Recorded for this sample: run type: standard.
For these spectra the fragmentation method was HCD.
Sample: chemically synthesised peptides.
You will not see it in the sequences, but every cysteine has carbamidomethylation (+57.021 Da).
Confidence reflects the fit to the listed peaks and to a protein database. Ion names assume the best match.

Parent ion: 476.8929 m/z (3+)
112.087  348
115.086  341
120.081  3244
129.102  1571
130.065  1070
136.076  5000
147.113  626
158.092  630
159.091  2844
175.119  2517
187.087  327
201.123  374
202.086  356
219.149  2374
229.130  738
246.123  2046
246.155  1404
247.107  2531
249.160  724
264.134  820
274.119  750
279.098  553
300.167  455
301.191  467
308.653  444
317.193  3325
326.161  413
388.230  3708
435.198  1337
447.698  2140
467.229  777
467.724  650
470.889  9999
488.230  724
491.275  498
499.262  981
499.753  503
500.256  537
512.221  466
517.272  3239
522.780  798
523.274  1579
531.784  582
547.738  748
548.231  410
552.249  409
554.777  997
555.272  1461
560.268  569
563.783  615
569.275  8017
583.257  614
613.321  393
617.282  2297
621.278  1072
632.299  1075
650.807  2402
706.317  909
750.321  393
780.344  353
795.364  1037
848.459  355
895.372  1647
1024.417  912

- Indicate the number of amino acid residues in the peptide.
  11 amino acid residues.

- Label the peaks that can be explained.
  112.087 immonium R-NH3, 136.076 immonium Y, 158.092 y1-NH3, 159.091 immonium W, 175.119 y1, 229.130 y2-NH3, 246.155 y2, 264.134 a2, 274.119 b2-H2O, 279.098 internal YD, 300.167 y3-NH3, 308.653 b4-H2O(2+), 317.193 y3, 388.230 y4, 435.198 internal RYD, 447.698 b6-H2O(2+), 467.229 y8-H2O(2+), 467.724 y8-NH3(2+), 470.889 parent-H2O(3+), 499.262 y5-H2O, 512.221 b7-H2O(2+), 517.272 y5, 547.738 b8-H2O(2+), 548.231 b8-NH3(2+), 560.268 y9-H2O(2+), 569.275 y9(2+), 583.257 b9-H2O(2+), 617.282 b4-NH3, 621.278 internal WRYD, 632.299 y6, 650.807 y10(2+), 780.344 b5-NH3, 795.364 y7, 895.372 b6-NH3, 1024.417 b7-NH3

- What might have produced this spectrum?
  QYWRYDEAAAR
ID confidence: 99%